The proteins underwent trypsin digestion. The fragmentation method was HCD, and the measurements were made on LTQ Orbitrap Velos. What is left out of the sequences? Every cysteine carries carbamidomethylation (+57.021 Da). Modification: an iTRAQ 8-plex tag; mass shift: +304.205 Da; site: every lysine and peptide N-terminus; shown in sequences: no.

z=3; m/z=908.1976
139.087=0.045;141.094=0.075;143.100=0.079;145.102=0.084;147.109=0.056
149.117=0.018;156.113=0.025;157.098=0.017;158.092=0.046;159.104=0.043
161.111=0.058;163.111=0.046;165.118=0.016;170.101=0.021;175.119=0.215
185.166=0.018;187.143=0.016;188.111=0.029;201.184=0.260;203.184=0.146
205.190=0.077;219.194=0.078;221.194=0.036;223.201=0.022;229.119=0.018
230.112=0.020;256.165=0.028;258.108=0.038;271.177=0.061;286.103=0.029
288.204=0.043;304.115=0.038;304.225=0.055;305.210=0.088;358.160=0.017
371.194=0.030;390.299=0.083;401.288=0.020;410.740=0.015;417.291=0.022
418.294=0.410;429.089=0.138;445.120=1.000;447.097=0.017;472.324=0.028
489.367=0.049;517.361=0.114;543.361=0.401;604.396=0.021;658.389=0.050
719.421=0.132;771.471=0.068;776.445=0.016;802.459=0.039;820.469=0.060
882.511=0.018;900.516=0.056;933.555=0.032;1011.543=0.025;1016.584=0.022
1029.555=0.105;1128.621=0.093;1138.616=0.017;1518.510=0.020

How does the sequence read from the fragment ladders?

With m/z 908.1976 and charge 3+, the precursor has a neutral mass of 2721.571 Da.

Take water plus a proton (19.018) as the start and read the y series from the C-terminus:
y1 175.119: +156.101 = R
y2 288.204: +113.085 = L/I
y3 401.288: +113.084 = L/I
y4 472.324: +71.036 = A
y5 543.361: +71.037 = A
y6 658.389: +115.028 = D
y7 771.471: +113.082 = L/I
y8 900.516: +129.045 = E
y9 1029.555: +129.039 = E
y10 1128.621: +99.066 = V
From the last y ion to the whole peptide (MH+): 1593.96 = residues not identified by this step

The b-ion series, read from the N-terminus, with a start of 1.007 (one proton):
b1 418.294: +417.287 = L/I with the terminal +304.21
b2 517.361: +99.067 = V
b3 604.396: +87.035 = S
b4 719.421: +115.025 = D
b5 820.469: +101.048 = T
b6 933.555: +113.086 = L/I

Across the two ladders, b 933.555 to the complement of y 1128.621: 661.41 = residues not identified by this step

Partial sequence: LVSDTL(661.41 Da)VEELDAALLR. Each L may be isoleucine.

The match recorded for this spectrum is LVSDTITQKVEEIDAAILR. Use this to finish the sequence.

- TQK(itraq8): calculated 661.407, observed 661.41
The peptide's calculated mass is 2721.574 Da.

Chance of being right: 0.99
Explained peaks: 158.092 = y1-NH3, 175.119 = y1, 229.119 = internal VE, 230.112 = internal TQ, 256.165 = internal AAI, 258.108 = internal DAA, 271.177 = y2-NH3, 286.103 = internal SDT-H2O, 288.204 = y2, 304.115 = internal SDT, 305.210 = whole tag, 358.160 = internal VEE, 371.194 = internal IDAA, 390.299 = a1, 401.288 = y3, 418.294 = b1, 472.324 = y4, 489.367 = a2, 517.361 = b2, 543.361 = y5, 604.396 = b3, 658.389 = y6, 719.421 = b4, 771.471 = y7, 802.459 = b5-H2O, 820.469 = b5, 882.511 = y8-H2O, 900.516 = y8, 933.555 = b6, 1011.543 = y9-H2O, 1016.584 = b7-H2O, 1029.555 = y9, 1128.621 = y10